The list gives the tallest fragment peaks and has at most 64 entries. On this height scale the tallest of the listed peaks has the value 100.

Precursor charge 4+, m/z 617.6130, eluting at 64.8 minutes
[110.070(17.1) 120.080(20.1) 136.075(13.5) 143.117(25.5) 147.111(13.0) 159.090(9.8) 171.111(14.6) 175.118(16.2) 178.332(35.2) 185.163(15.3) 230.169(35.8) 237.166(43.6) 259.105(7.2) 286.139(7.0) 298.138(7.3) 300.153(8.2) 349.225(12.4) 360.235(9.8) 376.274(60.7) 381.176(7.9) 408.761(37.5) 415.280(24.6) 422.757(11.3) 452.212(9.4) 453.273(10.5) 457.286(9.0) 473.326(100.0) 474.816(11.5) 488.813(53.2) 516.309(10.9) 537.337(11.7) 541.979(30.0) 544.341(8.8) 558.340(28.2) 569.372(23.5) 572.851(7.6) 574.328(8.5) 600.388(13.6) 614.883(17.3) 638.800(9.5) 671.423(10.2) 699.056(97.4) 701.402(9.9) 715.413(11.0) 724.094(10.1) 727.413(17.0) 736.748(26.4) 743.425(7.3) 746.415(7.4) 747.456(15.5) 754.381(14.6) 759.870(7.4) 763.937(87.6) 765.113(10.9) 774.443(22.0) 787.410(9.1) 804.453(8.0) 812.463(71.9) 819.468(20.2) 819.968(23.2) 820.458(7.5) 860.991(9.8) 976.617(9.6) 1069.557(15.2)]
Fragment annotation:
763.937: y(11)^2+
812.463: y(12)^2+
376.274: y(1)
230.169: cleaved tag
541.979: y(12)^3+
120.080: immonium F
747.456: b(4)
600.388: b(3)
422.757: b(5)^2+
715.413: y(10)^2+
860.991: y(13)^2+
574.328: y(13)^3+
Ranked matches:
#1 K(+229.16)IEFPPPNEEARLDILK(+229.16) | highly likely
PTMs: a TMT 6/10/11-plex tag on K1 and a TMT 6/10/11-plex tag on K17 | Calculated mass: 2466.4252 Da | Error: -0.9 ppm | Bond coverage: 6 of 16 | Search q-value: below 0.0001 | Protein match: 26S proteasome regulatory subunit 8 (PSMC5, P62195) | Location: 314-330 | Protein's organism: Homo sapiens | Observed mass: 2466.423 Da

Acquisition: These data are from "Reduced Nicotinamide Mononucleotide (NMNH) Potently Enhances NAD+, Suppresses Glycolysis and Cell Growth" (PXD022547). The origin of the sample is Homo sapiens. The study tests whether reduced nicotinamide mononucleotide (NMNH) raises NAD+ and NADH more strongly than NMN and how it affects glycolysis, the TCA cycle and cell growth. Proteomics of human cultured cells treated with NMNH or control used TMT sixplex labelling, so each run holds a mix of conditions, apparently split into HPLC fractions. The sample: material: cultured cells. Cleavage enzyme: trypsin. Tandem mass spectra were obtained on Orbitrap Fusion Lumos by means of HCD fragmentation.